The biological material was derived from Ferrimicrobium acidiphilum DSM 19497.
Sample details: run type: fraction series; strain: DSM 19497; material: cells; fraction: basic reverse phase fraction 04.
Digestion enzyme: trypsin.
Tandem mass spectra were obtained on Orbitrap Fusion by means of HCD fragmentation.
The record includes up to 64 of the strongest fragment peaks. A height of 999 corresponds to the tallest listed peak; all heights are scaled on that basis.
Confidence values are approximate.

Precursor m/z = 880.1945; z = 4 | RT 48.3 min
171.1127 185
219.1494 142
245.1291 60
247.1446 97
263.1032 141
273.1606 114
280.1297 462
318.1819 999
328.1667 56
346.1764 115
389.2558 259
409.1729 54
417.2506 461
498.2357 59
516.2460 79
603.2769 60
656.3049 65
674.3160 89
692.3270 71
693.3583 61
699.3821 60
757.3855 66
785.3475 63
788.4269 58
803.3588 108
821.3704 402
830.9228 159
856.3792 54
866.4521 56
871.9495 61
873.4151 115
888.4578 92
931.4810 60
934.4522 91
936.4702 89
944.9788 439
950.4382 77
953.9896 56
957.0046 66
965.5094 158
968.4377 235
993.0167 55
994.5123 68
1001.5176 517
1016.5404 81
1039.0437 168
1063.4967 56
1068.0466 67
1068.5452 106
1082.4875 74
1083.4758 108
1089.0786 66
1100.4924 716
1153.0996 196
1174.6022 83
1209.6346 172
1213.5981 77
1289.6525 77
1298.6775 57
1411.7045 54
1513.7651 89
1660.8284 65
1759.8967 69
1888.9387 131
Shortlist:
#1 AVFVPNASYSGPVKPSLSQFVELPFTSTSAEFN	90%
Monoisotopic mass: 3516.7453 Da | Precursor mass error: +1.0 ppm | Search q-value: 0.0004 | From protein: Periplasmic oligopeptide-binding protein (oppA, A0A0D8FXN5) | Position in protein: 278-310 | Measured neutral mass: 3516.749 Da | Specificity: one end was not made by the enzyme | Order not shown by the fragments: A1-V2, P5-A7, S8-V13, K14-Q19, V21-E22, P24-A30, F32-N33
Peak identities: 280.1297 (y2) | 409.1729 (y3) | 1100.4924 (y10) | 171.1127 (b2) | 318.1819 (b3) | 417.2506 (b4) | 699.3821 (b7) | 1289.6525 (b13) | 965.5094 (b19++) | 1039.0437 (b20++) | 1153.0996 (b22++) | 1209.6346 (b23++) | 263.1032 (y2-NH3) | 1082.4875 (y10-H2O) | 957.0046 (b19-NH3++) | 389.2558 (a4) | 219.1494 (int(VF-CO)) | 245.1291 (int(PF)) | 247.1446 (int(VF)) | 328.1667 (int(PFT-H2O)) | 346.1764 (int(PFT))